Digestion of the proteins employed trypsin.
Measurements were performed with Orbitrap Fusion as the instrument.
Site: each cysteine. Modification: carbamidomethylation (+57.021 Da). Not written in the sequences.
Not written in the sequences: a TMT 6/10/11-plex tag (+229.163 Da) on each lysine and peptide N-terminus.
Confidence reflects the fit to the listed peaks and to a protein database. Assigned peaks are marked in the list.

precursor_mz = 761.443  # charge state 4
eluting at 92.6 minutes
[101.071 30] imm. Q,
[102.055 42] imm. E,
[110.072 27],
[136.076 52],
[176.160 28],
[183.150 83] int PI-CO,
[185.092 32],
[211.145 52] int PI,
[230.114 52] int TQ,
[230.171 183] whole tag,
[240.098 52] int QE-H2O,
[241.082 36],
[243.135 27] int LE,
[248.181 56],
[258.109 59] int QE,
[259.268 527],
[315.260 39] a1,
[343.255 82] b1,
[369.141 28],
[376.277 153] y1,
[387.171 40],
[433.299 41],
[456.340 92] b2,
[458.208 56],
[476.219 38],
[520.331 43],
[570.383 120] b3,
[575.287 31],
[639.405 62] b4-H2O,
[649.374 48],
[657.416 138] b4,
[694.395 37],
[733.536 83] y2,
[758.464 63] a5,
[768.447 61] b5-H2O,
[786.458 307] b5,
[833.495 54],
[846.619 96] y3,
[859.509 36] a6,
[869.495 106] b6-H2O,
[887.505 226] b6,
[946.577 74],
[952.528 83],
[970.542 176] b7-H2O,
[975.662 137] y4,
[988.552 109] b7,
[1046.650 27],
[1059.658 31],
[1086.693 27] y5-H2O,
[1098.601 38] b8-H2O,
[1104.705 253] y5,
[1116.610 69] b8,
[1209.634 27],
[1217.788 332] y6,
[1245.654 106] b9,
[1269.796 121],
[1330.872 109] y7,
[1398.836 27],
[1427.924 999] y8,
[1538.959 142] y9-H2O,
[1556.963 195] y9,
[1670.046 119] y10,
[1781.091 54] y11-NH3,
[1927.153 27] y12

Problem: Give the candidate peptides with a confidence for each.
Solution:
#1 LINSETTQEQLEPIIEEIKK: confident

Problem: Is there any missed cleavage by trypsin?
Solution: Uncut after K19; total 1.